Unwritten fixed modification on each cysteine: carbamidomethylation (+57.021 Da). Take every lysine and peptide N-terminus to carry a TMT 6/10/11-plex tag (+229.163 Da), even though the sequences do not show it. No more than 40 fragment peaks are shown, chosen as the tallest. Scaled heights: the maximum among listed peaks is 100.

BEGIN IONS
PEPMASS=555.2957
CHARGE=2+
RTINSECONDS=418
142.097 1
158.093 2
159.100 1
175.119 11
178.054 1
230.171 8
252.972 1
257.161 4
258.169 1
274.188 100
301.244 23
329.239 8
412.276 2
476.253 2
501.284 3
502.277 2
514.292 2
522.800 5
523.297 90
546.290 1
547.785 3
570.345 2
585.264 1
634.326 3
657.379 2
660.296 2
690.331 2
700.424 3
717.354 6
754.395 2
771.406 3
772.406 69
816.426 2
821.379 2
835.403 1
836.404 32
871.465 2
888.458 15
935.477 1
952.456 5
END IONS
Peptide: VM(ox)GTSDVR (very high)
Molecular formula: C42[13C]4H81N12[15N]O16S; Error: +1.7 ppm; Intensity explained: 84%; Bonds covered: 3 of 7; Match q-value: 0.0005; Precursor neutral mass: 1108.577 Da; Residues whose order the peaks leave open: M2-D6
Matched peaks: 158.093 y1-NH3, 175.119 y1, 230.171 intact tag, 257.161 y2-NH3, 274.188 y2, 301.244 a1, 329.239 b1, 412.276 b2-CH4SO, 523.297 p-CH4SO++, 546.290 p-H2O++, 570.345 b4-CH4SO, 657.379 b5-CH4SO, 717.354 y7-CH4SO, 772.406 b6-CH4SO, 836.404 b6, 935.477 b7

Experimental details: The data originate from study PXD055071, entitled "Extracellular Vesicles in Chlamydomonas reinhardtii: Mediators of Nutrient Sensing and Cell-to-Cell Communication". The sample material stems from Chlamydomonas reinhardtii. Cells grown in TAP or nitrogen-free TAP under continuous light at 25 °C; extracellular vesicles isolated from culture medium and proteins analysed by LC-MS/MS on an Orbitrap Fusion. Experimental condition: material: extracellular vesicles from culture medium. The digesting enzyme was trypsin. Instrument used: Orbitrap Fusion. Fragmentation used: HCD.